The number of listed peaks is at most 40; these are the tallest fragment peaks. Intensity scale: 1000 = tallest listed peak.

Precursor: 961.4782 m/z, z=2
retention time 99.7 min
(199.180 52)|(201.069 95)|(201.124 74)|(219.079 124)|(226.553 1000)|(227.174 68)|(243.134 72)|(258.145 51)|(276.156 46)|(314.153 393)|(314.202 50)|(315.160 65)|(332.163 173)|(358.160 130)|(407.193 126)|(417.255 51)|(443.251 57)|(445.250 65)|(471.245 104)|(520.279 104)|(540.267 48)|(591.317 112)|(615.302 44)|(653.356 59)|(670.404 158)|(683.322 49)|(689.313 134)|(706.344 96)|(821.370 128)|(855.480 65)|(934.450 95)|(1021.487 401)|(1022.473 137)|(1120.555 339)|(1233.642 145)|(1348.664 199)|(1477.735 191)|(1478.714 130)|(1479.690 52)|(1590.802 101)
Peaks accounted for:
ion	m/z
y2	276.156
y3	407.193
y4	520.279
y5	591.317
y6	706.344
y7	821.370
y8	934.450
y9	1021.487
y10	1120.555
y11	1233.642
y12	1348.664
y14	1590.802
b2	219.079
b3	332.163
b4	445.250
b6	689.313
y2-18	258.145
b2-18	201.069
b3-18	314.153
a4	417.255
int. IL-28	199.180
int. SI	201.124
int. IL	227.174
int. LE	243.134
int. LED	358.160
int. SILE	443.251
int. ILED	471.245
Assignment: MSILEDIVSLDDALMEK, probability 99%
Modified residues: none
Molecular formula: C82H140N18O30S2
Calculated mass: 1920.9424 Da
Intensity explained: 63%
Bonds covered: 14 of 16
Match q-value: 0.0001
Source protein: Elongation factor G (Ferpe_0029, H9U9J8)
Position in protein: 198-214
Measured neutral mass: 1920.942 Da

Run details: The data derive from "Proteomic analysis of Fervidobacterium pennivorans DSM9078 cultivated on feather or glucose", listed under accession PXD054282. Sample: Fervidobacterium pennivorans DSM 9078. Recorded for this sample: strain: DSM 9078; genome: CP003260. Protease: trypsin. The data come from Orbitrap Exploris 480.